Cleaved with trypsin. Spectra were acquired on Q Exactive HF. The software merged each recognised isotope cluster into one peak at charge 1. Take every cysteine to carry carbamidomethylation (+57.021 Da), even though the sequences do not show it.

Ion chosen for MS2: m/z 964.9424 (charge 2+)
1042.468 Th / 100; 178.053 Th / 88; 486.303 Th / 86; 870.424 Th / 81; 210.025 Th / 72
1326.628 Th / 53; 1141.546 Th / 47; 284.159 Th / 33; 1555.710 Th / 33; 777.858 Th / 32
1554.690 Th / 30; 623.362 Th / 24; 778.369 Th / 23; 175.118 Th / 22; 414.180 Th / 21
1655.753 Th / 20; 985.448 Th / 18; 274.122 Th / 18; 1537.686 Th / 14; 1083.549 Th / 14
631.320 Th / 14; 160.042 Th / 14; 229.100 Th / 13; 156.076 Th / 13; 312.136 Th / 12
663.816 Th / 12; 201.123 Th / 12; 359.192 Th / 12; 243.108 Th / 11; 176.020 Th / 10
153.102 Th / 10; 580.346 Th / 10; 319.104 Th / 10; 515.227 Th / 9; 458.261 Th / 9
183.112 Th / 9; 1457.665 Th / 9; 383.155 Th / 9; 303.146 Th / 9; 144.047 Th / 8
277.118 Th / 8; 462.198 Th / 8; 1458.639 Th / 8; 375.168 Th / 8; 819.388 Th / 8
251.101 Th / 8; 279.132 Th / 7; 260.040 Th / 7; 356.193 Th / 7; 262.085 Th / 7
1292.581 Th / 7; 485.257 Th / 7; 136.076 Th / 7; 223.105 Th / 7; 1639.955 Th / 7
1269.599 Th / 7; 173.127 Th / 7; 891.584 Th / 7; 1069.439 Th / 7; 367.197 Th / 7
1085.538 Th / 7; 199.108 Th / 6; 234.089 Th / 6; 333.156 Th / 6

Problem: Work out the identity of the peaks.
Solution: 175.118: y1; 199.108: TP internal; 229.100: PM internal; 234.089: CT-CO internal; 262.085: CT internal; 274.122: b2; 375.168: b3; 414.180: PMGQ internal; 486.303: y4; 623.362: y5; 663.816: y12++; 777.858: y14++; 819.388: y15-H2O++; 870.424: y7; 985.448: y8; 1042.468: y9; 1141.546: y10; 1269.599: y11; 1326.628: y12; 1457.665: y13; 1537.686: y14-NH3; 1554.690: y14; 1655.753: y15

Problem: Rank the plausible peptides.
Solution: ICTPMGQVGDSCHPLTR, probability 99%

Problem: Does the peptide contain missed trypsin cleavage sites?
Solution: Missed cleavages: none.